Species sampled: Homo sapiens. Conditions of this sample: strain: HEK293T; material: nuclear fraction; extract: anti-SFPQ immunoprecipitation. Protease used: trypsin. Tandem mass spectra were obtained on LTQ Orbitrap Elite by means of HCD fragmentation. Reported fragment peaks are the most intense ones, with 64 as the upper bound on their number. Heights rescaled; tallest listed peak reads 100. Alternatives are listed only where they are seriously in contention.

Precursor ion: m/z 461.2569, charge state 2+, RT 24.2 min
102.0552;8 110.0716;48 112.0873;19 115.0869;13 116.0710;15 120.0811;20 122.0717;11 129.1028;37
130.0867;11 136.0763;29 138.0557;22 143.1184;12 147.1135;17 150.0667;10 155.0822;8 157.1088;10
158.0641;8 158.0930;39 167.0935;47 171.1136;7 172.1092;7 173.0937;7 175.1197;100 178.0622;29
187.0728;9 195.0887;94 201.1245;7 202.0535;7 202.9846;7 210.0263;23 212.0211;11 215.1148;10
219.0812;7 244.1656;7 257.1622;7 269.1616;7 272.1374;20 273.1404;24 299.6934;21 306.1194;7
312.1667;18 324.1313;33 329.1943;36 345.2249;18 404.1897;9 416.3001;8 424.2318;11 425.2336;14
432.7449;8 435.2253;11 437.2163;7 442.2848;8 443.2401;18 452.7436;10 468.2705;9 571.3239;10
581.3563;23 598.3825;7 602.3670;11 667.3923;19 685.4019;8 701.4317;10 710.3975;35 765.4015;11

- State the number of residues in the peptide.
  The peptide has 8 residues.

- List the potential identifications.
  {"GHELRPGR": "very high"}

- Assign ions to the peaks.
  175.1197 y1
329.1943 y3
598.3825 y5
299.6934 y5++
432.7449 y7++
195.0887 b2
324.1313 b3
437.2163 b4
157.1088 y1-H2O
158.0930 y1-NH3
215.1148 y2-NH3
312.1667 y3-NH3
468.2705 y4-NH3
581.3563 y5-NH3
710.3975 y6-NH3
424.2318 y7-NH3++
306.1194 b3-H2O
167.0935 a2
452.7436 parent-NH3++
155.0822 internal PG
102.0552 imm E
110.0716 imm H
112.0873 imm R-NH3

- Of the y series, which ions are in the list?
  y1, y3, y5 and y7.

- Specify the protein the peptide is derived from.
  RNA-binding protein 14 (RBM14, Q96PK6), residues 57 to 64.

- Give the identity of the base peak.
  m/z 175.1197 is identified as y1, representing the last residue (R), charge 1+.